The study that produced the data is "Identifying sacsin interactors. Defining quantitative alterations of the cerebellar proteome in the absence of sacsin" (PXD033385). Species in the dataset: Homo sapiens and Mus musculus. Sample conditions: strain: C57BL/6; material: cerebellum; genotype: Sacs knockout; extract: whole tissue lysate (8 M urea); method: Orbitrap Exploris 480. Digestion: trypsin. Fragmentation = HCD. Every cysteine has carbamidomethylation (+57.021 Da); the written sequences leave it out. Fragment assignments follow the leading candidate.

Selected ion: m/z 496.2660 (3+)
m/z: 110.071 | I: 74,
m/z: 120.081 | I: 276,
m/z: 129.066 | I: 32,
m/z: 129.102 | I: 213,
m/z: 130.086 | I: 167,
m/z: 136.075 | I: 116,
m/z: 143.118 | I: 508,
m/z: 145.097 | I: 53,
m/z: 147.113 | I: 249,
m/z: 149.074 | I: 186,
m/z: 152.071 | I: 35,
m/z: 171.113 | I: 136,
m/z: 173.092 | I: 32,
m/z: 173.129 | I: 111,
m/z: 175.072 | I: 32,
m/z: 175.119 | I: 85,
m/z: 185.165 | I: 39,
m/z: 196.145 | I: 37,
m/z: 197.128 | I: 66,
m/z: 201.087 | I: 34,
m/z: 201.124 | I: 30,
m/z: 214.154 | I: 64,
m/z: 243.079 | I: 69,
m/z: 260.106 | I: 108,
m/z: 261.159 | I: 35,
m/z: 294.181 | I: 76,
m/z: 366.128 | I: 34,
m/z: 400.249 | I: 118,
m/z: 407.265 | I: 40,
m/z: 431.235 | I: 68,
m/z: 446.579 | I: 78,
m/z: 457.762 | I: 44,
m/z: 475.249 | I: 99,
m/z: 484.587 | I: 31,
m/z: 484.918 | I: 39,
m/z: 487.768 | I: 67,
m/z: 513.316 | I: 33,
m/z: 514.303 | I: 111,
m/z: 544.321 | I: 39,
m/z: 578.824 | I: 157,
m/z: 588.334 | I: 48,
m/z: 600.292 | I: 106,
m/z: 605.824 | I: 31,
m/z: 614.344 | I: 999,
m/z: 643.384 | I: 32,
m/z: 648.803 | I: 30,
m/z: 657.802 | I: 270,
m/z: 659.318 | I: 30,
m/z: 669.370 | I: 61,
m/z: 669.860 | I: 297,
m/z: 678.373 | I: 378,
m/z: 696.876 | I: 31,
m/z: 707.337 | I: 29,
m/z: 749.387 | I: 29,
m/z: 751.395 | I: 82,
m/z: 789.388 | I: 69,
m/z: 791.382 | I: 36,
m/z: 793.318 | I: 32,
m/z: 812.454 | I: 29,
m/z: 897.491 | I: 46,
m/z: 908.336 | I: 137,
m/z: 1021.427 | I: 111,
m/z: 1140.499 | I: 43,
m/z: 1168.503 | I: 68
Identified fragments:
* 175.119 = y1 +R
* 431.235 = y4 +GQA
* 544.321 = y5 +I
* 643.384 = y6 +V
* 400.249 = y7^2 +R
* 457.762 = y8^2 +D
* 514.303 = y9^2 +I
* 578.824 = y10^2 +E
* 614.344 = y11^2 +A
* 678.373 = y12^2 +Q
* 260.106 = b2 +MQ
* 897.491 = y8-NH3
* 605.824 = y11-NH3^2
* 669.370 = y12-H2O^2
* 669.860 = y12-NH3^2
* 243.079 = b2-NH3
Rank 1: MQAEIDRVIGQAR
Estimated confidence: 99%
Other candidates: -
Mods: none
Formula: C61H107N21O20S
Calculated mass: 1485.7722 Da
Error: +2.7 ppm
Cleavages seen: 10 of 12
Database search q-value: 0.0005
Protein match: unspecific monooxygenase (Cyp2j9, Q9CRQ9)
Position in protein: 364-376
Taxon: Mus musculus
Precursor neutral mass: 1485.776 Da
Stretches of unproven order: G10-A12